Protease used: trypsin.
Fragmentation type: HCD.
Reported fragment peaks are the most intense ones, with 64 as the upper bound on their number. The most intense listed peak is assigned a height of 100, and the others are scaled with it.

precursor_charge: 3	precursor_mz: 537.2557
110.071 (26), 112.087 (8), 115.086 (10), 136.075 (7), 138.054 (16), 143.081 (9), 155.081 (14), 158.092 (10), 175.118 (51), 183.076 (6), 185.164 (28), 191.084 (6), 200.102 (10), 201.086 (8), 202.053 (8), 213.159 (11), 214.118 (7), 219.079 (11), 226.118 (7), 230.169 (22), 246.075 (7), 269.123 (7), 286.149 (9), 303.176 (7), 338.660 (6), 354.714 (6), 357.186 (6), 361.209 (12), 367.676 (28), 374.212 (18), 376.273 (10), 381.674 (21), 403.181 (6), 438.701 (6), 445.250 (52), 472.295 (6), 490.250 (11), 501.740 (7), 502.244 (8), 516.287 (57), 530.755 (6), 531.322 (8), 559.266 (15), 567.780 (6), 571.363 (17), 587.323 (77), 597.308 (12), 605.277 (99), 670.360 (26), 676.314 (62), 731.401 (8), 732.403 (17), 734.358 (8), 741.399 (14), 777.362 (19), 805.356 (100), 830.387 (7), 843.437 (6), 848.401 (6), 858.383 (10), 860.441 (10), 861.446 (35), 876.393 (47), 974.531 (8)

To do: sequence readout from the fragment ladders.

Precursor record: m/z 537.2557 | charge 3+ | neutral mass 1608.745 Da.

y ions in order from the C-terminus, measured from water plus a proton (19.018):
y1 175.118: +156.100 = R
y2 303.176: +128.058 = Q
y3 374.212: +71.036 = A
y4 445.250: +71.038 = A
y5 516.287: +71.037 = A
y6 587.323: +71.036 = A
y7 734.358: +147.035 = M(+15.99)
Remaining mass between the last y ion and MH+: 875.39 = an unresolved gap

From a start of one proton (1.007), the b ions read from the N-terminal end:
b1 361.209: +360.202 = M with the terminal +229.16
b2 490.250: +129.041 = E
b3 605.277: +115.027 = D
b4 676.314: +71.037 = A
b5 805.356: +129.042 = E
b6 876.393: +71.037 = A

It matches [TMT6plex]-MEDAEAM[Oxidation]AAAAQR, which is 1608.744 Da by calculation.

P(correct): 0.99
Fragment assignments: 175.118 is y1 +R; 303.176 is y2 +Q; 374.212 is y3 +A; 445.250 is y4 +A; 516.287 is y5 +A; 587.323 is y6 +A; 734.358 is y7 +M[Oxidation]; 361.209 is b1 +[TMT6plex]-M; 490.250 is b2 +E; 605.277 is b3 +D; 676.314 is b4 +A; 805.356 is b5 +E; 876.393 is b6 +A; 158.092 is y1-NH3; 286.149 is y2-NH3; 357.186 is y3-NH3; 670.360 is y7-CH4SO; 741.399 is y8-CH4SO; 858.383 is b6-H2O; 777.362 is a5; 848.401 is a6; 115.086 is int(AA-CO); 143.081 is int(AA); 183.076 is int(AE-H2O); 191.084 is int(AM[Oxidation]-CO); 200.102 is int(AQ); 201.086 is int(AE); 214.118 is int(AAA); 219.079 is int(AM[Oxidation]); 112.087 is imm(R-NH3); 230.169 is cleaved tag